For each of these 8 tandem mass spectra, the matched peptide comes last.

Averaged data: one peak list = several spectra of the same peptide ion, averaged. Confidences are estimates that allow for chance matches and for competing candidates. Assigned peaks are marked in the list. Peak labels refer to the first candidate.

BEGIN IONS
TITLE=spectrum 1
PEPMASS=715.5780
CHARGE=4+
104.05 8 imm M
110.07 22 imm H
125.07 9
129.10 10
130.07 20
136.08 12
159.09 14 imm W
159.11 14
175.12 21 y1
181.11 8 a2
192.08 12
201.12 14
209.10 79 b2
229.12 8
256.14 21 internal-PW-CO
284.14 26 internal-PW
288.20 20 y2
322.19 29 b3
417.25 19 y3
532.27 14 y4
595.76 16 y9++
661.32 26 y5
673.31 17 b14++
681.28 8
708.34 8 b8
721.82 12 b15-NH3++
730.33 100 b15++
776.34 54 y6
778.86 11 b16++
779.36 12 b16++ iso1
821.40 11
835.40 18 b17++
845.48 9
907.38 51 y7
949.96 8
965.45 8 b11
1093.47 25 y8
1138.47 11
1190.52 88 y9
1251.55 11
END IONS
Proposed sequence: AHIGGNGTAGEWGHNPLPWMDEDELR
Match confidence: confident
Not ruled out: none in contention

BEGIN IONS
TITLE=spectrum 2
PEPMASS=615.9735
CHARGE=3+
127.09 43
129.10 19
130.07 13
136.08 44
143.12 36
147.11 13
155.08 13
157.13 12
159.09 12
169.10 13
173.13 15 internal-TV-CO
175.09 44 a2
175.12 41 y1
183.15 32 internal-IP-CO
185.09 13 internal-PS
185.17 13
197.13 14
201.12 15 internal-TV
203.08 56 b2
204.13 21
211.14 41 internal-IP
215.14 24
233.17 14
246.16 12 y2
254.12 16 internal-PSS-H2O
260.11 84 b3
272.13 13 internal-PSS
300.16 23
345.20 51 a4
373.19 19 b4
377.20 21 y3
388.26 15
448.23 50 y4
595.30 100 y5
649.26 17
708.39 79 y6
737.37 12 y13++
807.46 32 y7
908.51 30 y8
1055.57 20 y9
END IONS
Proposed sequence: AMGIPSSM(ox)FTVIFAMAR
Match confidence: confident
Not ruled out: none in contention

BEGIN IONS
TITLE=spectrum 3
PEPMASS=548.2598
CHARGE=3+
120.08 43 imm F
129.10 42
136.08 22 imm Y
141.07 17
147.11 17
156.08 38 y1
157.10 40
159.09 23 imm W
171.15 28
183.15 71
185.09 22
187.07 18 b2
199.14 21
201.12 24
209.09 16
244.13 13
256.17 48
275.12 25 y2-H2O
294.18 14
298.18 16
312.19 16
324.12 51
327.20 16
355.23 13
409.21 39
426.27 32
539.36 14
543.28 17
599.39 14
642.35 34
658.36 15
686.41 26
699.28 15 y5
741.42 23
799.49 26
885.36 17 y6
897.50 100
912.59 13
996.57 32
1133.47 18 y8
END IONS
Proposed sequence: ADIPLTFWDYQHH
Match confidence: probable
Not ruled out: none in contention

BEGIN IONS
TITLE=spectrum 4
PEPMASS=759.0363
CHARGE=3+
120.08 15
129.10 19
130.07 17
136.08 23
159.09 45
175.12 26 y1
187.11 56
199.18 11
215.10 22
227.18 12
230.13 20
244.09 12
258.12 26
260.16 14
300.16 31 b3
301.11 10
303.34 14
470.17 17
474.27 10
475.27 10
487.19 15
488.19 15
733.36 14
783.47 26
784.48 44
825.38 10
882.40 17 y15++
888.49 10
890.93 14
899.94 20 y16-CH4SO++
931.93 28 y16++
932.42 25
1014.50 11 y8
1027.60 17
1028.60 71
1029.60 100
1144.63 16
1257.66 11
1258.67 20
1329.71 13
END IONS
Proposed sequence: ADLIVDTSEMSVHELAEM(ox)LR
Match confidence: probable
Not ruled out: ADLIVDTSEM(ox)SVHELAEMLR, unlikely
Positional isomers that this scan does not fully resolve.

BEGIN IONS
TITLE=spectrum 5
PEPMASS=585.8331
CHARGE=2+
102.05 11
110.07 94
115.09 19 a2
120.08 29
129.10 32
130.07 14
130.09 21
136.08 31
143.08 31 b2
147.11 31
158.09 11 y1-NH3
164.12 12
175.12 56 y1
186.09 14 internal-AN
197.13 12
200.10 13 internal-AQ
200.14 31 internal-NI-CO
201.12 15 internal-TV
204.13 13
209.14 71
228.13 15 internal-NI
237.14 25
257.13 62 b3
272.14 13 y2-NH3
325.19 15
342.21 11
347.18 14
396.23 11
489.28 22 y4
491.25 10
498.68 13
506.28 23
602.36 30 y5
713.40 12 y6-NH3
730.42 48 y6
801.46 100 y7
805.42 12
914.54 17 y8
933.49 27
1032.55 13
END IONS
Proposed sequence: AANIAQLTVNR
Match confidence: confident
Not ruled out: none in contention

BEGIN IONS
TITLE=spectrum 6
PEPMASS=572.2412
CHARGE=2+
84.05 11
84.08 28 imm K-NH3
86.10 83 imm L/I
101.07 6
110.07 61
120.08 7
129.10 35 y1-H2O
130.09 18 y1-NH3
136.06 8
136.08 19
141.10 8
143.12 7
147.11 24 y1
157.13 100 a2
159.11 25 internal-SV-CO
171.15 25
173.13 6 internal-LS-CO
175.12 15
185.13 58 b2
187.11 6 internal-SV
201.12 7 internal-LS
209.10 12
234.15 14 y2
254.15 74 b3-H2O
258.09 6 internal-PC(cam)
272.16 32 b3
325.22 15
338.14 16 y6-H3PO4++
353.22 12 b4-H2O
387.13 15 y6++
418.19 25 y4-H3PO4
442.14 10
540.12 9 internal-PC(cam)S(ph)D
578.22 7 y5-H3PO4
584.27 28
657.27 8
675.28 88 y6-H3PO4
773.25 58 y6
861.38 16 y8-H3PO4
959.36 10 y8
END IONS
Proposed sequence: ALSVPC(cam)S(ph)DSK
Match confidence: confident
Not ruled out: none in contention

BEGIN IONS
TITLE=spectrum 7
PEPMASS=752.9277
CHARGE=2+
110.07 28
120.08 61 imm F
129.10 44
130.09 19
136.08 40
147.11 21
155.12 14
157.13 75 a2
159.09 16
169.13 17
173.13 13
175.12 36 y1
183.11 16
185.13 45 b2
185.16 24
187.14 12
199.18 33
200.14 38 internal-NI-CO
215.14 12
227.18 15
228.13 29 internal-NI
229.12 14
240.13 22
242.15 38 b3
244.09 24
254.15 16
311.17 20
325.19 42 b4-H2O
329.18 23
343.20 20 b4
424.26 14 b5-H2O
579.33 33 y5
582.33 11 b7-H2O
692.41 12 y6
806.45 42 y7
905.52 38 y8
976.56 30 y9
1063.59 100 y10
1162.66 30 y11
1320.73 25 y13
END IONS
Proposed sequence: AIGTVSAVNIGSIFR
Match confidence: confident
Not ruled out: none in contention

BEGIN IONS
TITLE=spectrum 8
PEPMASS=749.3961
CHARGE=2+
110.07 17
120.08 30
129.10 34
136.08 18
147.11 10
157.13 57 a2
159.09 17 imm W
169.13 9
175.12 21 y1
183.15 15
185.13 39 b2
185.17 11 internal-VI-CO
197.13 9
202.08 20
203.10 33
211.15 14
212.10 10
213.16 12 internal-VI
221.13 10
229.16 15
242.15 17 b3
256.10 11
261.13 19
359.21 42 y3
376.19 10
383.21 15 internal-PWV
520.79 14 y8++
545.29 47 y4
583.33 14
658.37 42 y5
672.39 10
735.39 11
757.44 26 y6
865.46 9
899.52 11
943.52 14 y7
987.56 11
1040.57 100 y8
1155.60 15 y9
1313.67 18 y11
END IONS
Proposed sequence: ALGTDPWVIWPSR
Match confidence: confident
Not ruled out: none in contention

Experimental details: Species of origin: Escherichia coli. Fragmentation by HCD.